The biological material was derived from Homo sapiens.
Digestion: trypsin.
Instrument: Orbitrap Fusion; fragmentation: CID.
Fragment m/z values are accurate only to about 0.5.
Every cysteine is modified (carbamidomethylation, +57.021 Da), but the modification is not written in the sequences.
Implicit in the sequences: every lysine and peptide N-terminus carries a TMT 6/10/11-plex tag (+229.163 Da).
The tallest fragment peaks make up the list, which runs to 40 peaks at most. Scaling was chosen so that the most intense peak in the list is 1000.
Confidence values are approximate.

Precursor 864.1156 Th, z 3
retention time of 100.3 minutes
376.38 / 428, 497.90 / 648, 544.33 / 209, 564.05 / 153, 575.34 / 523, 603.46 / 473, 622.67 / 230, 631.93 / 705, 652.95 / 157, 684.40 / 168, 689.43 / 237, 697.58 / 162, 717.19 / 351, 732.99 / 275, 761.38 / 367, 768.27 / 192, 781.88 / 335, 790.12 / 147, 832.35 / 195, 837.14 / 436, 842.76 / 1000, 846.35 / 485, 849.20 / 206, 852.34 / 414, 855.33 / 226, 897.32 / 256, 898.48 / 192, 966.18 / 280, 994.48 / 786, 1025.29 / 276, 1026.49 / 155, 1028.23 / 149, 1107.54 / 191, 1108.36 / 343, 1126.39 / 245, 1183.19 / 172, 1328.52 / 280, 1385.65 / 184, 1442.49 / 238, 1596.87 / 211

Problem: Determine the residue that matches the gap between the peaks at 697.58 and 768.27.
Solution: Gap 70.69: alanine (A), residue mass 71.04.

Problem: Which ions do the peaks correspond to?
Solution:
376.38	y1 +K
897.32	y5
994.48	y6 +P
497.90	y6++
1108.36	y7 +N
603.46	y8++ +P
631.93	y9++ +G
689.43	y10++ +D
697.58	b4
768.27	b5 +A
1025.29	b7 +EQ
1126.39	b8 +T
1328.52	b10 +SD
1385.65	b11 +G
1596.87	b13 +PN
622.67	y9-H2O++
684.40	b11-H2O++
790.12	b13-H2O++
732.99	y11++ or b12-H2O++
1026.49	b7 M+1

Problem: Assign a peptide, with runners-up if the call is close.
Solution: LLIQAEQTSDGPNPCDM[Oxidation]VK
How sure: 99%
Could also be: none

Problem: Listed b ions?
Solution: b4, b5, b7, b8, b10, b11 and b13.